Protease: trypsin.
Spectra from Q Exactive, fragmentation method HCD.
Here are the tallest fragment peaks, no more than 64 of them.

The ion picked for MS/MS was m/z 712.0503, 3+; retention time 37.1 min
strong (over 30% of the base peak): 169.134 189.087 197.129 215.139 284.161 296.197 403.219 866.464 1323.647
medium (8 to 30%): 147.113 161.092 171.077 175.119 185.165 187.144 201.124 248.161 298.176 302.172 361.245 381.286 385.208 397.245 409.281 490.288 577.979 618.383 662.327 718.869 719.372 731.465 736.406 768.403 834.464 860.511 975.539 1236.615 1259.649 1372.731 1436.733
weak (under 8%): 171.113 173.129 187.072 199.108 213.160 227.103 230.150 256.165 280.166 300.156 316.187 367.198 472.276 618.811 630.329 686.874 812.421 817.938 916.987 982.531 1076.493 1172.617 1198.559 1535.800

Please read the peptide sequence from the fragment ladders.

In neutral form, the 3+ precursor at m/z 712.0503 has a mass of 2133.129 Da.

y ladder, starting at 19.018 for water plus a proton, read from the C-terminus:
y1 147.113: +128.095 = K
y2 248.161: +101.048 = T
y3 361.245: +113.084 = L/I
y4 490.288: +129.043 = E
y5 618.383: +128.095 = K
y6 731.465: +113.082 = L/I
y7 860.511: +129.046 = E
y8 975.539: +115.028 = D
y10 1236.615: +261.076 = a gap that could be C(+57.02) + T, or M(+15.99) + N
y11 1323.647: +87.032 = S
y12 1436.733: +113.086 = L/I
y13 1535.800: +99.067 = V
From the final y ion to the full peptide (MH+): 598.34 = an unread stretch

Series: b; read from: N-terminus; start: a proton (1.007):
b2 189.087: +188.080 = a gap that could be G + M, or S + T
b3 302.172: +113.085 = L/I
b4 403.219: +101.047 = T

Across the two ladders, b 403.219 to the complement of y 1535.800: 196.12 = a gap that could be P + V

Partial sequence: {188.080}LT{196.12}VLS{261.076}DELKELTK. Each L may be isoleucine.

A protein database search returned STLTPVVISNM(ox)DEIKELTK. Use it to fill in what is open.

The gap of 188.080 is ST, calculated 188.080.
The gap of 196.12 is PV, calculated 196.121.
The gap of 261.076 is NM(ox), calculated 261.078.
Its calculated mass is 2133.124 Da, and the precursor gives 2133.129.

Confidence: very high, 99%
Peak labels: 147.11 = y1; 161.09 = a2; 169.13 = internal PV-CO; 171.08 = b2-H2O; 171.11 = internal TP-CO; 173.13 = internal IS-CO; 185.17 = internal VI-CO; 187.14 = internal TL-CO; 189.09 = b2; 197.13 = internal PV; 199.11 = internal TP; 201.12 = internal IS; 213.16 = internal VI; 215.14 = internal TL; 230.15 = y2-H2O; 248.16 = y2; 280.17 = internal TPV-H2O; 284.16 = b3-H2O; 296.20 = internal PVV; 298.18 = internal TPV; 302.17 = b3; 316.19 = internal TLT; 361.25 = y3; 385.21 = b4-H2O; 397.25 = internal TPVV; 403.22 = b4; 409.28 = internal PVVI; 472.28 = y4-H2O; 490.29 = y4; 618.38 = y5; 618.81 = y10++; 630.33 = y11-CH4SO++; 662.33 = y11++; 686.87 = y12-CH4SO++; 718.87 = y12++; 719.37 = y12++ iso1; 731.47 = y6; 736.41 = y13-CH4SO++; 768.40 = y13++; 817.94 = y14++; 834.46 = y15-CH4SO++; 860.51 = y7; 866.46 = y15++; 916.99 = y16++; 975.54 = y8; 1172.62 = y10-CH4SO; 1236.62 = y10; 1259.65 = y11-CH4SO; 1323.65 = y11; 1372.73 = y12-CH4SO; 1436.73 = y12; 1535.80 = y13